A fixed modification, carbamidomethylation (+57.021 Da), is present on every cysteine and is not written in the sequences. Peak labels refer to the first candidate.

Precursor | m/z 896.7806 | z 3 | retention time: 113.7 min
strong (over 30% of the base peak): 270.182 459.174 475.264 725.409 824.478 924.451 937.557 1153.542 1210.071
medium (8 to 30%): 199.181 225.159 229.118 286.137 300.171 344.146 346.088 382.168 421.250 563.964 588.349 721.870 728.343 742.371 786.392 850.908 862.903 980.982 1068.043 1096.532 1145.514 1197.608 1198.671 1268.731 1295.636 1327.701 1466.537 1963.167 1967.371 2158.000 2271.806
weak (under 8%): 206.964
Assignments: int. ID = 229.118; b3 = 270.182; int. IDD = 344.146; int. DDD = 346.088; int. IDDD = 459.174; y4 = 475.264; y5 = 588.349; y12 2+ = 721.870; y6 = 725.409; b7 = 728.343; y13 2+ = 786.392; y7 = 824.478; y14 2+ = 850.908; y15 2+ = 924.451; y8 = 937.557; y16 2+ = 980.982; y19 2+ = 1153.542; y10 = 1198.671; y20 2+ = 1210.071; y11 = 1327.701
Best match: VGIIDDDIFEEDENFLVHLSNVR
Confidence in the match: 99%
Chemical formula: C119H182N30O41; Theoretical neutral mass: 2687.3079 Da; Backbone bonds with an ion: 14 of 22; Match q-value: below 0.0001; Precursor neutral mass: 2687.320 Da

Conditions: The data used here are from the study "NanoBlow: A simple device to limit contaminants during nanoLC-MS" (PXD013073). Organism: Mus musculus. Sample conditions: material: brain tryptic digest; dose: 100 ng peptide injected. Protease used: trypsin. MS/MS on Q Exactive, fragmentation by HCD.